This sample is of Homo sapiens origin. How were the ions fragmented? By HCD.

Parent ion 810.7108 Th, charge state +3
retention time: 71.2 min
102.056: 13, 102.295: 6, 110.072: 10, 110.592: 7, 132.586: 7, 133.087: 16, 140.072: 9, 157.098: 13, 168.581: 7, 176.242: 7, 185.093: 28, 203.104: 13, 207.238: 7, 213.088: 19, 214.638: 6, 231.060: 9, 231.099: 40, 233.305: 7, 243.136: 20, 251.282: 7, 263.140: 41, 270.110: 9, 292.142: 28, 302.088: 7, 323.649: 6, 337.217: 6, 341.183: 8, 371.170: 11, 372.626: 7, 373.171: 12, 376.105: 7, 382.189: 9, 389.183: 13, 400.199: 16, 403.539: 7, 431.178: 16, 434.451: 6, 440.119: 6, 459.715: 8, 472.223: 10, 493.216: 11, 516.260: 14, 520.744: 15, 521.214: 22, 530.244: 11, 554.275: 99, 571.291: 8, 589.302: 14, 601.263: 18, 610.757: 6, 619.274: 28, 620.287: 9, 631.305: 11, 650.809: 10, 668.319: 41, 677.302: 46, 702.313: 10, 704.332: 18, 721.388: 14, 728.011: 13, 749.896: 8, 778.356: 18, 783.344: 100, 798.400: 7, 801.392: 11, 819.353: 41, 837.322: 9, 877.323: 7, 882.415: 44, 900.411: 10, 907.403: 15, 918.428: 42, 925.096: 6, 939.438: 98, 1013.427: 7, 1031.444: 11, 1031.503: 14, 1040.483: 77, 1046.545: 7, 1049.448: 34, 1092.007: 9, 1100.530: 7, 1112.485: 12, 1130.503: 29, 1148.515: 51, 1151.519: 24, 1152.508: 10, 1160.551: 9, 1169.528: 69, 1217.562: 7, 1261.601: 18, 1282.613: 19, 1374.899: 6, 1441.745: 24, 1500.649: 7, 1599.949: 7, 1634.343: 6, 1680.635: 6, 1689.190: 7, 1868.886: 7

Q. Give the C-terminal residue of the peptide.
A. Phenylalanine [F].

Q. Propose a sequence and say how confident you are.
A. ETPSGFTVDDVIQ[Deamidated]TGVDNPGHPF
Match confidence: 99%

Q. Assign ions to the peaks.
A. 102.056 a1; 110.072 immonium H; 157.098 int(GV); 185.093 int(PS); 203.104 a2; 213.088 b2-H2O; 231.060 int(DD); 231.099 b2; 243.136 int(IQ[Deamidated]); 263.140 y2; 292.142 int(PGH); 373.171 int(TGVD); 382.189 y3-H2O; 389.183 int(PSGF); 400.199 y3; 431.178 int(TVDD); 520.744 y10^2+; 554.275 y5; 589.302 int(PSGFTV); 601.263 b6-H2O; 619.274 b6; 668.319 y6; 702.313 b7-H2O; 783.344 y7; 882.415 y8; 939.438 y9; 1031.444 b10-H2O; 1040.483 y10; 1049.448 b10; 1092.007 y21-NH3^2+; 1130.503 b11-H2O; 1148.515 b11; 1151.519 y11-H2O; 1152.508 y11-NH3; 1169.528 y11; 1261.601 b12; 1282.613 y12

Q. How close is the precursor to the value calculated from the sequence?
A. Using the theoretical m/z of 810.7080, one obtains an error of +3.4 ppm.

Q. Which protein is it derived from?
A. Creatine kinase M-type (CKM, P06732), residues 46 to 68.

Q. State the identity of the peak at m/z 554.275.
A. For m/z 554.275, the assignment is y5: the last 5 residues (PGHPF), charge 1+.